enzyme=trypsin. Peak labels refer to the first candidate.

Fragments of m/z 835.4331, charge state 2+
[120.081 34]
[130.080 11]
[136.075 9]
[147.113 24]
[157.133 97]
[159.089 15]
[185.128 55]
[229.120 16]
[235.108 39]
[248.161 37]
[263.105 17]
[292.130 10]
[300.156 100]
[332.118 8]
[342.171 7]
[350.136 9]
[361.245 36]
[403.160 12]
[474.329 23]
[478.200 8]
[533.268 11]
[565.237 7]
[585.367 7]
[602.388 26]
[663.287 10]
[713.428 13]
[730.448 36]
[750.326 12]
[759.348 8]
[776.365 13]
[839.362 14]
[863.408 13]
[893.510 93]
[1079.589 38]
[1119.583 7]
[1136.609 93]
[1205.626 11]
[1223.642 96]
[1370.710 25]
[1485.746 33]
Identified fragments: 147.113 y1, 248.161 y2, 361.245 y3, 474.329 y4, 602.388 y5, 730.448 y6, 893.510 y7, 1079.589 y8, 1136.609 y9, 1223.642 y10, 1370.710 y11, 1485.746 y12, 185.128 b2, 300.156 b3, 585.367 y5-NH3, 1119.583 y9-NH3, 1205.626 y10-H2O, 759.348 b7-H2O, 157.133 a2, 229.120 int(LD), 235.108 int(FS), 263.105 int(DF), 292.130 int(YQ), 350.136 int(DFS), 533.268 int(YQQI), 120.081 Imm-F, 136.075 Imm-Y
Rank 1: ALDFSGWYQQILTK
Match confidence: 99%
Molecular formula: C79H116N18O22 | Error: +0.3 ppm | Matched intensity: 87% | Bonds covered: 12 of 13 | Observed mass: 1668.852 Da | Order taken from the database: A1-L2